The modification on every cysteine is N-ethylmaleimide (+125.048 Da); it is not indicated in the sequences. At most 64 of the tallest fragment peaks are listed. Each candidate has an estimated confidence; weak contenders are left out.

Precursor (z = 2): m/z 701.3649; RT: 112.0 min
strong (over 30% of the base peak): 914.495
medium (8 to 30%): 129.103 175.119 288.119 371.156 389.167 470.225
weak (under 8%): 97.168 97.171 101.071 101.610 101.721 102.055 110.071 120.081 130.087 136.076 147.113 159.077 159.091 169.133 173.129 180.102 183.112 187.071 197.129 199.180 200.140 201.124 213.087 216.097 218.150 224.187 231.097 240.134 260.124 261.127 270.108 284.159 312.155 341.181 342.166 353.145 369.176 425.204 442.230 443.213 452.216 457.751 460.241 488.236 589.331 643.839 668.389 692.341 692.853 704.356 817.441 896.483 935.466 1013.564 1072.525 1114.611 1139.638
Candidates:
1. TGETVPLDTAIER | 99%
Chemical formula: C59H100N16O23
Calculated monoisotopic mass: 1400.7147 Da
Explained intensity: 69%
Backbone bonds with an ion: 8 of 12
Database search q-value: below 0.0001
Species: Drosophila melanogaster
Stretches of unproven order: T1-G2, T9-E12
Fragment annotation: 914.495 is y8, 371.156 is b4-18, 470.225 is b5-18, 288.119 is b3, 389.167 is b4, 175.119 is y1, 457.751 is y8(2+), 488.236 is b5, 589.331 is y5, 159.077 is b2, 460.241 is a5, 201.124 is int(TV), 1114.611 is y10, 1013.564 is y9, 213.087 is int(ET-18), 270.108 is b3-18, 173.129 is int(TV-28), 102.055 is Imm-E, 231.097 is int(ET), 197.129 is int(VP), 704.356 is y6, 183.112 is int(TV-18), 692.853 is p-17(2+), 169.133 is int(VP-28), 187.071 is int(GE), 896.483 is y8-18, 817.441 is y7, 260.124 is a3

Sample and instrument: The sample analysed here came from Drosophila melanogaster. Experimental condition: strain: S2R+; material: cells; genotype: control knockdown (lacZ dsRNA). Proteins were subjected to digestion with trypsin. Fragmentation by HCD; spectra measured on Q Exactive Plus.